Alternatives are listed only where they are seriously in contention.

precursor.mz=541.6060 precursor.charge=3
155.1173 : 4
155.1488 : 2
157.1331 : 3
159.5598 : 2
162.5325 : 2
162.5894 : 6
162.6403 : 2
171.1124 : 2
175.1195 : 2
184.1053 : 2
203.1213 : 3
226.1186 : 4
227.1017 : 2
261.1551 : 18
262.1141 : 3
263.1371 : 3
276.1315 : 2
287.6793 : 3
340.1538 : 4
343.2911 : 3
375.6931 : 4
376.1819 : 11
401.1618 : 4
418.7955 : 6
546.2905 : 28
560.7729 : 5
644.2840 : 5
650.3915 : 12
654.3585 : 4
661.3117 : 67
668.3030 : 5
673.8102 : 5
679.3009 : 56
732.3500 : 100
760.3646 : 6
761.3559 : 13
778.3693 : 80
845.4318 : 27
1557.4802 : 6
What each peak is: 261.1551: y2, 376.1819: y3, 546.2905: y5, 661.3117: y6, 732.3500: y7, 845.4318: y8, 679.3009: b6, 340.1538: b6++, 778.3693: b7, 644.2840: y6-NH3, 760.3646: b7-H2O, 171.1124: int(GL), 401.1618: int(N(deam)GLD)
Putative peptide: DGKYSQVLAN(deam)GLDNK
P(correct): 98%
Competing matches: nothing close
Mods: deamidation on N10 | Elemental formula: C69H111N19O26 | Theoretical neutral mass: 1621.7948 Da | Error: +0.9 ppm | Share of listed intensity explained: 79% | Backbone bonds with an ion: 7 of 14 | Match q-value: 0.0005

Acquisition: Material from Carassius carassius was analysed. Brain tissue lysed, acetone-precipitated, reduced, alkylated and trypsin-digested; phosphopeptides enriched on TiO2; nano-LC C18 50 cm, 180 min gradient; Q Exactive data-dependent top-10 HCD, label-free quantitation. Sample conditions: material: brain; extract: phosphopeptides (TiO2 enrichment). Digestion protease: trypsin. The peptides were measured on Q Exactive.